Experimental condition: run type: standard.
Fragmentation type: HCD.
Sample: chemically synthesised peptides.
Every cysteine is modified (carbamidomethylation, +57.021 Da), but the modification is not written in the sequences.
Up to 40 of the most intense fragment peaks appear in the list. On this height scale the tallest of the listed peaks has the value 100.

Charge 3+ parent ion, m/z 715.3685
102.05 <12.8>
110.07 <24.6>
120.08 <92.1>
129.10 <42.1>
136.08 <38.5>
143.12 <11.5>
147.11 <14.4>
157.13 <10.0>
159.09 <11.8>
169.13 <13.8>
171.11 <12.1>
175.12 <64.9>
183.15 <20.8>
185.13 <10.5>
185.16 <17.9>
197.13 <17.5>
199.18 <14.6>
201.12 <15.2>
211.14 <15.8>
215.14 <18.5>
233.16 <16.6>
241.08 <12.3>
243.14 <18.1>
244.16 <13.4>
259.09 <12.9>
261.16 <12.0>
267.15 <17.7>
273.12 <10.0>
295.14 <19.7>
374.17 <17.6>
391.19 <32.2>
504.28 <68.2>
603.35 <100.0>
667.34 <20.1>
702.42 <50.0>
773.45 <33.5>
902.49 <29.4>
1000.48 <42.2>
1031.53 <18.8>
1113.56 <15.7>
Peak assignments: y1 175.12, y3 391.19, y4 504.28, y5 603.35, y6 702.42, y7 773.45, y8 902.49, y9 1031.53, b5 667.34, b8 1000.48, b9 1113.56, y2-NH3 273.12, y3-NH3 374.17, AV-CO internal 143.12, AV internal 171.11, IT-H2O internal 197.13, IT internal 215.14, EE-H2O internal 241.08, EI internal 243.14, EE internal 259.09, Imm-E 102.05, Imm-F 120.08, Imm-Y 136.08
Putative peptide: KYFEVFGEIEEAVVITDR 99%
Modifications: none
Matched intensity: 72%
Bond coverage: 10 of 17
Observed mass: 2143.084 Da
Residues the ladder does not order: K1-V5, F6-E8, T16-D17